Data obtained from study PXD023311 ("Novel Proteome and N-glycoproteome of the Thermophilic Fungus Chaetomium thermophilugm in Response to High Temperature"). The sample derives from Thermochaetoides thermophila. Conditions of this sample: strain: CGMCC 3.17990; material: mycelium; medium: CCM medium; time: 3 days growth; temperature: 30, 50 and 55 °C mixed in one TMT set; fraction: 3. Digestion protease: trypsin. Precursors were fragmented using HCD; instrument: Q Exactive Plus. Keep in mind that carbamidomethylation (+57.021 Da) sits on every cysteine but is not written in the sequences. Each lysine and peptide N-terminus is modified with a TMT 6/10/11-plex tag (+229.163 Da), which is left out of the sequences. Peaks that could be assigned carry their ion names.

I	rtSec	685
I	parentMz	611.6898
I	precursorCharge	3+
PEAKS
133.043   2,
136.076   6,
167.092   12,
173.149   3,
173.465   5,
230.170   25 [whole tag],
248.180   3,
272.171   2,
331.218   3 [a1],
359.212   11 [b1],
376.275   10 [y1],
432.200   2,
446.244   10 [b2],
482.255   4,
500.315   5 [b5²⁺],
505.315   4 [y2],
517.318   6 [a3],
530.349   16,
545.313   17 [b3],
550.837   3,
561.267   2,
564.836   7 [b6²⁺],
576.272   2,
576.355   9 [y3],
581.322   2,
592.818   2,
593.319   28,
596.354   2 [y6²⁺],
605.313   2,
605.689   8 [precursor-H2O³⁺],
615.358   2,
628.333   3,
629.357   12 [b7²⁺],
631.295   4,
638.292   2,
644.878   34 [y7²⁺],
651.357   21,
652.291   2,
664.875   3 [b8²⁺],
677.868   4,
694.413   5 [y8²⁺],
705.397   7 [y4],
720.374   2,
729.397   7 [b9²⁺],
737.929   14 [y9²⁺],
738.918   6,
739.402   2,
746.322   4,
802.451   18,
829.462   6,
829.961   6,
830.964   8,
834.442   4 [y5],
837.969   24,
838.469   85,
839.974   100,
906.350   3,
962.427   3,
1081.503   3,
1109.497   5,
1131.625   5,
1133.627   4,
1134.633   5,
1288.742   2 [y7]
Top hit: ESVPKEEAEK (99%)
Modified residues: only the fixed ones
Precursor error: -1.3 ppm
Bond coverage: 9 of 9
Precursor neutral mass: 1832.048 Da